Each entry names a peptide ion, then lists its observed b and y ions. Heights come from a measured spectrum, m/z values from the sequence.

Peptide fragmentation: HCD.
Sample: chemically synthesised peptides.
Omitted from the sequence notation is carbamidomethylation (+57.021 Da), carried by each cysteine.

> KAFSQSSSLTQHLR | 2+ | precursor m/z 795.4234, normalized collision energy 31
(175.119,36)(y1) (200.139,18)(b2) (288.203,18)(y2)
(347.208,27)(b3) (425.262,18)(y3) (434.240,18)(b4)
(553.320,18)(y4) (562.298,9)(b5) (622.323,18)(y11^2)
(654.368,36)(y5) (695.857,36)(y12^2) (731.376,27)(y13^2)
(767.452,18)(y6) (854.484,36)(y7) (941.516,55)(y8)
(1028.548,100)(y9) (1156.607,36)(y10) (1243.639,73)(y11)
(1390.707,36)(y12) (1461.745,36)(y13)

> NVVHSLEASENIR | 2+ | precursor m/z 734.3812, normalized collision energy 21
(450.246,33)(b4) (578.291,100)(y10^2) (627.826,67)(y11^2)
(1018.516,67)(y9) (1155.575,33)(y10)

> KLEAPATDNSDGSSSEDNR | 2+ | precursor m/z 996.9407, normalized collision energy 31
(242.186,13)(b2) (289.162,56)(y2) (371.229,18)(b3)
(442.266,52)(b4) (776.311,43)(y15^2) (811.830,24)(y16^2)
(826.430,18)(b8) (851.349,65)(y8) (966.376,17)(y9)
(1053.408,12)(y10) (1142.532,12)(b11) (1167.451,33)(y11)
(1282.478,14)(y12) (1383.526,18)(y13) (1454.563,9)(y14)
(1551.615,100)(y15) (1622.652,26)(y16)

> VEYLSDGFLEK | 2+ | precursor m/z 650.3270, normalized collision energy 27
(147.113,3)(y1) (229.118,83)(b2) (276.155,4)(y2)
(389.239,5)(y3) (392.182,33)(b3) (454.740,1)(y8^2)
(505.266,4)(b4) (536.271,6)(y9^2) (592.298,1)(b5)
(593.329,17)(y5) (708.356,14)(y6) (795.388,85)(y7)
(908.472,46)(y8) (1071.536,100)(y9) (1200.578,12)(y10)

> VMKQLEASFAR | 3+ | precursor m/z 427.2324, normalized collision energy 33
(175.119,28)(y1) (231.116,6)(b2) (240.632,2)(y4^2)
(246.156,26)(y2) (359.211,3)(b3) (393.224,26)(y3)
(480.257,71)(y4) (487.270,16)(b4) (525.291,16)(y9^2)
(551.294,100)(y5) (590.811,2)(y10^2) (600.354,5)(b5)
(680.336,41)(y6) (729.396,2)(b6) (793.420,53)(y7)
(921.479,52)(y8) (1049.574,2)(y9)

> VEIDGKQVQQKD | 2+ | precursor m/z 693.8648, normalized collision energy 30
(229.118,100)(b2) (262.140,40)(y2) (390.198,19)(y3)
(457.229,19)(b4) (518.257,13)(y4) (523.267,13)(y9^2)
(579.809,84)(y10^2) (617.325,16)(y5) (627.346,13)(b11^2)
(644.331,25)(y11^2) (770.404,14)(b7) (930.500,35)(y8)
(997.531,15)(b9) (1045.527,45)(y9) (1125.590,20)(b10)
(1158.611,35)(y10)

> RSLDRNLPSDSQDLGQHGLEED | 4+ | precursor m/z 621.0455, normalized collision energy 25
(134.045,19)(y1) (263.087,5)(y2) (392.130,1)(y3)
(428.243,4)(b7^2) (495.574,2)(b13^3) (520.286,2)(b9^2)
(577.799,12)(b10^2) (621.315,100)(b11^2) (640.649,4)(b17^3)
(659.656,13)(b18^3) (685.345,4)(b12^2) (697.351,16)(b19^3)
(740.365,52)(b20^3) (742.858,27)(b13^2) (783.379,34)(b21^3)
(799.400,2)(b14^2) (884.374,5)(y8) (891.940,3)(b16^2)
(1112.485,1)(y10)